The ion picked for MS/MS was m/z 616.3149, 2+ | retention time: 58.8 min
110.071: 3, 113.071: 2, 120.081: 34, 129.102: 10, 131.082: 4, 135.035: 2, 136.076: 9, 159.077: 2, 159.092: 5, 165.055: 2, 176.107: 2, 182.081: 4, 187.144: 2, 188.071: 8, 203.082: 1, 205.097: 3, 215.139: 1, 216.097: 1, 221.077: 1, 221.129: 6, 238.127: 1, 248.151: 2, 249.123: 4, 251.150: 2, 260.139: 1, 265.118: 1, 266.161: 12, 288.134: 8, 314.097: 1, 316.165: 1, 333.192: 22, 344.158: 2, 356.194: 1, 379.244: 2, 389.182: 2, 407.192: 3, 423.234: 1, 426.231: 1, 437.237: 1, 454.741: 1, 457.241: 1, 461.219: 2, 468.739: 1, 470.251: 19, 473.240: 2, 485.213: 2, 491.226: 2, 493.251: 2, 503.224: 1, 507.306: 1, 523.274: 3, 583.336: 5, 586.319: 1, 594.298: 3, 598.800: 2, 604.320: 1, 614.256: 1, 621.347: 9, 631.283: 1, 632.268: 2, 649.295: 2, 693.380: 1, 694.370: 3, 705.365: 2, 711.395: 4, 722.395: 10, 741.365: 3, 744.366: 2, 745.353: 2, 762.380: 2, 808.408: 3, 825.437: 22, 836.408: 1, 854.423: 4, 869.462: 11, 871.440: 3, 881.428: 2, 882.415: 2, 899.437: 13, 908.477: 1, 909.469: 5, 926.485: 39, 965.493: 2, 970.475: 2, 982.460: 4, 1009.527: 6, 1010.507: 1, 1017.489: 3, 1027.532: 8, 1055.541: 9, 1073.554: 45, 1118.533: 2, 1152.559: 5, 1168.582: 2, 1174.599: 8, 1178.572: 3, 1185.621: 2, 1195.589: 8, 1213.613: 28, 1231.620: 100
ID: GTFTNQIHKW [very high, 99%]
Mods: none; Precursor error: +0.6 ppm; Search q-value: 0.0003; Protein: Plasmanylethanolamine desaturase 1 (PEDS1, A5PLL7); Neutral mass: 1230.615 Da
Peak labels: immonium H (110.071); immonium F (120.081); a2 (131.082); b2 (159.077); immonium W (159.092); y1 (205.097); internal TN (216.097); internal TF-CO (221.129); internal TF (249.123); internal IH (251.150); internal HK (266.161); b3-H2O (288.134); y2-NH3 (316.165); y2 (333.192); internal TNQ (344.158); internal NQI (356.194); internal IHK (379.244); b4-H2O (389.182); b4 (407.192); y7-H2O 2+ (454.741); internal TNQI (457.241); y3 (470.251); internal FTNQ (491.226); internal NQIH (493.251); b5-H2O (503.224); internal QIHK (507.306); y4 (583.336); b6-H2O (631.283); b6-NH3 (632.268); b6 (649.295); y5-NH3 (694.370); y5 (711.395); b7-H2O (744.366); b7-NH3 (745.353); b7 (762.380); y6-NH3 (808.408); y6 (825.437); a8 (871.440); b8-H2O (881.428); b8-NH3 (882.415); b8 (899.437); y7-H2O (908.477); y7 (926.485); b9-H2O (1009.527); b9-NH3 (1010.507); b9 (1027.532); y8-H2O (1055.541); y8 (1073.554); y9 (1174.599); parent (1231.620)

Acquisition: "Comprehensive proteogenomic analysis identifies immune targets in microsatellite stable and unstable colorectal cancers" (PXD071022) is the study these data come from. Organism(s): Homo sapiens. Sample conditions: material: primary tumor tissue (colon); clinical group: colorectal adenocarcinoma; extract: HLA class I peptides (W6/32 immunoprecipitation). Measurement was carried out with no protease digestion. Mass spectrometer used: Orbitrap Ascend.